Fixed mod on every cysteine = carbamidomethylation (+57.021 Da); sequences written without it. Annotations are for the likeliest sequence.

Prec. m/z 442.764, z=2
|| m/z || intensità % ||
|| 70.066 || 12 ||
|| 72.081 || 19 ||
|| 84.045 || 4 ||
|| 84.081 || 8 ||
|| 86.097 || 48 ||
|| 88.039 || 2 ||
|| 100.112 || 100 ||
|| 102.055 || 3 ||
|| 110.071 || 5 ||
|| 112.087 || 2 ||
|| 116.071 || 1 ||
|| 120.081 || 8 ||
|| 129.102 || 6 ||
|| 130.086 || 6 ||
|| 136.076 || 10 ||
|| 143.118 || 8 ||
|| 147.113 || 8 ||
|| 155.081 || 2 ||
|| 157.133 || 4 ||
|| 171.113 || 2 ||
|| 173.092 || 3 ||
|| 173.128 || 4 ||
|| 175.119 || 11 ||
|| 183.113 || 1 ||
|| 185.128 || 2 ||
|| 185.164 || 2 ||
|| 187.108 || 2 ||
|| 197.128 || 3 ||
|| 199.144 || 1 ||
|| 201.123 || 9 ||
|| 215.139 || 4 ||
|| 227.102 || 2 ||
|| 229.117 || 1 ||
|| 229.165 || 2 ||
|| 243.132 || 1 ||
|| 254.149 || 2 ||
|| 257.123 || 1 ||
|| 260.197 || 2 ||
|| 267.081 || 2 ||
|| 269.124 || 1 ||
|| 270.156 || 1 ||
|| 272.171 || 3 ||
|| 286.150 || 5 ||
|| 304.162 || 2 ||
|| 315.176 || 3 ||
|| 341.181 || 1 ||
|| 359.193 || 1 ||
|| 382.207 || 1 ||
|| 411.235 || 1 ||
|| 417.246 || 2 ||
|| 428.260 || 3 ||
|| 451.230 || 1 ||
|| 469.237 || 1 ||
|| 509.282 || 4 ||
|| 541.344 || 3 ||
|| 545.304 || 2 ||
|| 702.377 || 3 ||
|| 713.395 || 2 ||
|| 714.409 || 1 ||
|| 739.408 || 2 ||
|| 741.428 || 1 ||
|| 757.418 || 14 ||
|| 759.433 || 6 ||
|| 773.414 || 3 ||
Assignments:
y1 +R: 175.119
y2 +E: 304.162
y3 +L: 417.246
b2 +LS: 201.123
y2-H2O: 286.150
b2-H2O: 183.113
a2: 173.128
immonium P: 70.066
immonium E-H2O: 84.045
immonium L/I: 86.097
immonium E: 102.055
immonium R-NH3: 112.087
Sequences that fit:
- LSPGILER (very low, 30%)
- SLGLPLER (very low, 30%)
More than one peptide fits the precursor and some of the fragments.
Precursor neutral mass: 883.513 Da

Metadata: Sample origin: Schistosoma mansoni. Sample conditions: material: male head; time: adult, 45 days after mouse infection; sex: male. Enzyme used for proteolysis: trypsin.